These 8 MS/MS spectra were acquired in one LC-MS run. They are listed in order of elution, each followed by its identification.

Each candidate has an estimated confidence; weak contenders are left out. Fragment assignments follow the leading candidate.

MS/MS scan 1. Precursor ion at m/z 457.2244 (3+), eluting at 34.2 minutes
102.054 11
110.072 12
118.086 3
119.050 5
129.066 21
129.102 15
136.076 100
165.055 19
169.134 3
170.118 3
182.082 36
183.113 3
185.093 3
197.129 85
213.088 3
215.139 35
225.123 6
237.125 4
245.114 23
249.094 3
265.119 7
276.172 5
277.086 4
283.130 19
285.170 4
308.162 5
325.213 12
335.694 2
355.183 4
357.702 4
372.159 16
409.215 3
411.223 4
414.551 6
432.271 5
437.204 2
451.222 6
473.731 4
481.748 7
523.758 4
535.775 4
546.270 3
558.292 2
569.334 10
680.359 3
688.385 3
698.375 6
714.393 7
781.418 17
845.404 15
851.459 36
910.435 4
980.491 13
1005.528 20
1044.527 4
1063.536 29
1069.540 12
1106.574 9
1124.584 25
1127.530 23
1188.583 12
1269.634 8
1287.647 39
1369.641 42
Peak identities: 102.05 a1 | 110.07 imm(H) | 136.08 imm(Y) | 182.08 y1 | 215.14 a2 | 225.12 b2-H2O | 265.12 y2-H2O | 276.17 int FK | 277.09 int M[Oxidation]E | 283.13 y2 | 357.70 y5 2+ | 372.16 b3-H2O | 411.22 y3 | 432.27 int RFK | 451.22 precursor-H2O 3+ | 481.75 y7-H2O 2+ | 558.29 y4 | 569.33 int HRFK | 714.39 y5 | 851.46 y6 | 980.49 y7 | 1063.54 y8-CH4SO | 1069.54 b8-H2O | 1124.58 b9-CH4SO | 1127.53 y8 | 1188.58 b9
Proposed sequence: EIM[Oxidation]EHRFKTY (prob. 0.99)
PTMs: oxidation on M3
Protein: Structural maintenance of chromosomes protein 6 (SMC6, Q96SB8)
Location: 921-930
Residues whose order the peaks leave open: E1-I2

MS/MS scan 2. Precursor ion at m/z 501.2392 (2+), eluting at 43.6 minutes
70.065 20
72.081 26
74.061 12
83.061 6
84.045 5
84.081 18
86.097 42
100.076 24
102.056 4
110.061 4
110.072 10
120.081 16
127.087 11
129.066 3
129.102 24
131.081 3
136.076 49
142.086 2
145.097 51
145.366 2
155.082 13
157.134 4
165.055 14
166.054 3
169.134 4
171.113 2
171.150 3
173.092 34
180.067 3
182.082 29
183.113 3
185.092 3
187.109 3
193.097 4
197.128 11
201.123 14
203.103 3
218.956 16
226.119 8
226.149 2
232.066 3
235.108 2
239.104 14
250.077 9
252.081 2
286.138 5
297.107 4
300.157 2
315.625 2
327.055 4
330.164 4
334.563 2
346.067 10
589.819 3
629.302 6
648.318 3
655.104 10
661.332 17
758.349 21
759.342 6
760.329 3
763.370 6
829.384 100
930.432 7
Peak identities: 74.06 imm(T) | 84.05 imm(E-H2O) | 102.06 imm(E) | 120.08 imm(F) | 136.08 imm(Y) | 145.10 a2 | 155.08 b2-H2O | 173.09 b2 | 182.08 y1 | 226.12 b3-H2O | 235.11 int FS | 239.10 y2 | 330.16 b6-NH3 2+ | 629.30 y5 | 758.35 y6 | 763.37 b7 | 829.38 y7 | 930.43 y8
Proposed sequence: ATAERFSGY (prob. 0.99)
PTMs: none
Protein: Ubiquitin carboxyl-terminal hydrolase 37 (USP37, Q86T82)
Location: 416-424
Residues whose order the peaks leave open: R5-S7

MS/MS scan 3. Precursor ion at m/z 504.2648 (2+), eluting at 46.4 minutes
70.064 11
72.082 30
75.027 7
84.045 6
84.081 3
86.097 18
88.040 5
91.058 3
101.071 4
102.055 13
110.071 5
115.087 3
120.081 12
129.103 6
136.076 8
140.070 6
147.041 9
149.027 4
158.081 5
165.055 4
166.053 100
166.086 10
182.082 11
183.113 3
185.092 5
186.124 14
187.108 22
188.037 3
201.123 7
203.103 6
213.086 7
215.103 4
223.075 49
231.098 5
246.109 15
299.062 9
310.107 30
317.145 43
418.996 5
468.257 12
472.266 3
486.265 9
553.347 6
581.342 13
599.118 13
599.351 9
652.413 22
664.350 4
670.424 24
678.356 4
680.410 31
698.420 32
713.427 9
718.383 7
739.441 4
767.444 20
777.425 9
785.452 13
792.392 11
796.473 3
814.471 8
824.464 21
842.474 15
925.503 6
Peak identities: 72.08 imm(V) | 84.05 imm(E-H2O) | 86.10 imm(L/I) | 102.06 a1 | 166.05 y1 | 183.11 int TV-H2O | 187.11 int VS | 201.12 int TV | 203.10 a2 | 213.09 b2-H2O | 223.08 y2 | 231.10 b2 | 246.11 y3-CH4SO | 310.11 y3 | 468.26 b4-H2O | 472.27 precursor-CH4SO 2+ | 486.27 b4 | 581.34 b5-H2O | 599.35 b5 | 670.42 a6 | 678.36 y6 | 680.41 b6-H2O | 698.42 b6 | 713.43 y7-CH4SO | 767.44 b7-H2O | 777.43 y7 | 785.45 b7 | 824.46 b8-H2O | 842.47 b8
Proposed sequence: ETVRLVSGM[Oxidation] (prob. 0.99)
PTMs: oxidation on M9
Protein: Protein ERGIC-53 (LMAN1, P49257)
Location: 412-420
Residues whose order the peaks leave open: E1-T2

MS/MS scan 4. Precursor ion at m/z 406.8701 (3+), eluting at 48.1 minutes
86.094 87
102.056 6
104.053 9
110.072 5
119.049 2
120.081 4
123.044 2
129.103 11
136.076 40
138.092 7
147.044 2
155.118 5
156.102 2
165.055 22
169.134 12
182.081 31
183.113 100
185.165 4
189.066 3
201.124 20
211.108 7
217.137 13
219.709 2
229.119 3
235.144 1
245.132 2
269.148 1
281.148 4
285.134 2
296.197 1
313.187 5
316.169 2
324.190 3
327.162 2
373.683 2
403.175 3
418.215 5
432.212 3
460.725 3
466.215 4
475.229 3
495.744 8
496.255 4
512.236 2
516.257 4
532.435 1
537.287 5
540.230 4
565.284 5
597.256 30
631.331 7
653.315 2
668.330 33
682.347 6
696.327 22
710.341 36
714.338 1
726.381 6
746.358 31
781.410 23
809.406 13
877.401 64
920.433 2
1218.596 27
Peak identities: 102.06 a1 | 104.05 imm(M) | 110.07 imm(H) | 136.08 imm(Y) | 182.08 y1 | 201.12 a2 | 211.11 b2-H2O | 217.14 int IM-CO | 229.12 b2 | 245.13 int IM | 281.15 y2 | 316.17 y5 2+ | 324.19 b3-H2O | 373.68 y6 2+ | 403.18 int MDR | 432.21 b7-H2O 2+ | 460.73 b8-H2O 2+ | 466.22 int DRHG | 475.23 y4 | 495.74 y8 2+ | 516.26 int IMDR | 631.33 y5 | 746.36 y6 | 877.40 y7 | 920.43 b8-H2O | 1218.60 precursor
Proposed sequence: EVIMDRHGVY (prob. 0.99)
PTMs: none
Protein: E3 ubiquitin-protein ligase TRIM63 (TRIM63, Q969Q1)
Location: 81-90
Residues whose order the peaks leave open: E1-V2, H7-G8

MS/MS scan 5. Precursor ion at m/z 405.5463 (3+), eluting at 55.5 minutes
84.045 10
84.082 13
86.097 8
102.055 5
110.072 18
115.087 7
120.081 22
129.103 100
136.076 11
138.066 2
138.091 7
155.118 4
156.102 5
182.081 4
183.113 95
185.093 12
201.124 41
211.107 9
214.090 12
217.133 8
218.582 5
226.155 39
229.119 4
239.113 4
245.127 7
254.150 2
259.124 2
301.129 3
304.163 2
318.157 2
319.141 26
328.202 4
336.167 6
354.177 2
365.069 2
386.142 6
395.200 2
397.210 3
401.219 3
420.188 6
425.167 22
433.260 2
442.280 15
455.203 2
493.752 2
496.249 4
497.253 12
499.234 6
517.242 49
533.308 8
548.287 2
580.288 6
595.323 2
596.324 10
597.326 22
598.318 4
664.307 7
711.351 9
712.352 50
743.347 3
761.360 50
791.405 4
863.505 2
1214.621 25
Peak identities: 84.05 imm(E-H2O) | 84.08 imm(K-NH3) | 102.06 a1 | 110.07 imm(H) | 120.08 imm(F) | 136.08 imm(Y) | 182.08 y1 | 201.12 a2 | 211.11 b2-H2O | 229.12 b2 | 259.12 y4 2+ | 301.13 y2-H2O | 318.16 int PTH-H2O | 319.14 y2 | 336.17 int PTH | 420.19 y3 | 493.75 y8 2+ | 499.23 y4-H2O | 517.24 y4 | 533.31 b5-H2O | 580.29 int PFPTH | 664.31 y5 | 743.35 y6-H2O | 761.36 y6 | 1214.62 precursor
Proposed sequence: EVPKPFPTHY (prob. 0.99)
PTMs: none
Protein: Poly(ADP-ribose) glycohydrolase (PARG, Q86W56)
Location: 493-502
Residues whose order the peaks leave open: E1-V2, P3-K4

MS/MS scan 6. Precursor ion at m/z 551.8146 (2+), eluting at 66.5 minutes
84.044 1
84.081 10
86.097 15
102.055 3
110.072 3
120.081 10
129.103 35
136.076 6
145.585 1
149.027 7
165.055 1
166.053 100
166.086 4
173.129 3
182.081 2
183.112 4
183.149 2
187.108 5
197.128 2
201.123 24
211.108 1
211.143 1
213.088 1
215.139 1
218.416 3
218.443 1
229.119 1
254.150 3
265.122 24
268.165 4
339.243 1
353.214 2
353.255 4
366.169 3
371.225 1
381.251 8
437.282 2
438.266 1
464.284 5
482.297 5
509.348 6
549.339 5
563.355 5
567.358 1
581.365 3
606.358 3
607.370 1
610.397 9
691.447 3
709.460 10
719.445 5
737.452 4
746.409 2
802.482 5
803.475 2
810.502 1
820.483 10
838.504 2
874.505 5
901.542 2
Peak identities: 84.04 imm(E-H2O) | 84.08 imm(K-NH3) | 86.10 imm(L/I) | 102.06 a1 | 166.05 y1 | 183.15 int PL-CO | 197.13 int LT-H2O | 201.12 a2 | 211.11 b2-H2O | 211.14 int PL | 215.14 int LT | 229.12 b2 | 265.12 y2 | 268.17 int PLG | 366.17 y3 | 381.25 int PLGL | 482.30 int PLGLT | 549.34 b5-H2O | 567.36 b5 | 581.37 int PLGLTV | 606.36 b6-H2O | 709.46 a7 | 719.45 b7-H2O | 737.45 b7 | 746.41 y7 | 820.48 b8-H2O | 838.50 b8 | 874.51 y8
Proposed sequence: EVKPLGLTVM[Oxidation] (prob. 0.99)
PTMs: oxidation on M10
Protein: Phytanoyl-CoA dioxygenase, peroxisomal (PHYH, O14832)
Location: 92-101
Residues whose order the peaks leave open: E1-V2, P4-L5, G6-L7

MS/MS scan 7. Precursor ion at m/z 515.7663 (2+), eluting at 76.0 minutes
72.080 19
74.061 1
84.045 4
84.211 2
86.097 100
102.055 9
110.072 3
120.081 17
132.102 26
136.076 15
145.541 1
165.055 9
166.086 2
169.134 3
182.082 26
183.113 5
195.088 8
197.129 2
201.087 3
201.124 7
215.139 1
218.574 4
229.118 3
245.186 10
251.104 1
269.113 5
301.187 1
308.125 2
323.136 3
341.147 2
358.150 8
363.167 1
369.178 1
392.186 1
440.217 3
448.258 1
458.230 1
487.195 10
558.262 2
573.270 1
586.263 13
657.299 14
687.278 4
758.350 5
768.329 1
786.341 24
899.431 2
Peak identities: 72.08 imm(V) | 84.05 imm(E-H2O) | 86.10 imm(L/I) | 102.06 imm(E) | 110.07 imm(H) | 132.10 y1 | 136.08 imm(Y) | 195.09 b2 | 201.09 int AE | 201.12 int EV-CO | 229.12 int EV | 245.19 y2 | 358.15 b3 | 487.20 b4 | 586.26 b5 | 657.30 b6 | 758.35 a7 | 768.33 b7-H2O | 786.34 b7 | 899.43 b8
Proposed sequence: GHYEVAELL (prob. 0.99)
PTMs: none
Residues whose order the peaks leave open: G1-H2

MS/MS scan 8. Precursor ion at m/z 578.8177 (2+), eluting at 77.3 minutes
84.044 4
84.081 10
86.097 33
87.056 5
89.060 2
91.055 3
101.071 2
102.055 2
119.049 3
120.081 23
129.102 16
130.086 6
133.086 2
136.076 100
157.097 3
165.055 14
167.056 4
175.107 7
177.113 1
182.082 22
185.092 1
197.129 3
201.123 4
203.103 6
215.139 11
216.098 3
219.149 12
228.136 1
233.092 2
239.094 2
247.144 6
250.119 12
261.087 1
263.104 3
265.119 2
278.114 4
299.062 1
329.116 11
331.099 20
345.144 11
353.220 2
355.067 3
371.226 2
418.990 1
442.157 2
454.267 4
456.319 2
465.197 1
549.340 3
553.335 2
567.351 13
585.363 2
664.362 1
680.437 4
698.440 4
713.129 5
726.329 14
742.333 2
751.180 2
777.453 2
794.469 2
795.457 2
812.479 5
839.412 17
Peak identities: 84.04 imm(E-H2O) | 84.08 imm(K-NH3) | 86.10 imm(L/I) | 87.06 imm(N) | 102.06 a1 | 136.08 imm(Y) | 182.08 y1 | 215.14 a2 | 250.12 int NY-CO | 278.11 int NY | 345.14 y2 | 353.22 b3-H2O | 371.23 b3 | 442.16 y3-NH3 | 454.27 b4-H2O | 456.32 int LKTL | 567.35 b5-H2O | 585.36 b5 | 680.44 b6-H2O | 698.44 b6 | 794.47 b7-H2O | 795.46 b7-NH3 | 812.48 b7
Proposed sequence: ELKTLINYY (prob. 0.99)
PTMs: none
Protein: Tetratricopeptide repeat protein 21B (TTC21B, Q7Z4L5)
Location: 5-13
Residues whose order the peaks leave open: E1-K3, T4-L5

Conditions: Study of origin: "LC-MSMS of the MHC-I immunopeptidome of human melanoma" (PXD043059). Derived from Homo sapiens. Sample details: extract: MHC class I immunoprecipitated peptides. There was no protease digestion in this experiment. What were the spectra measured on? orbitrap.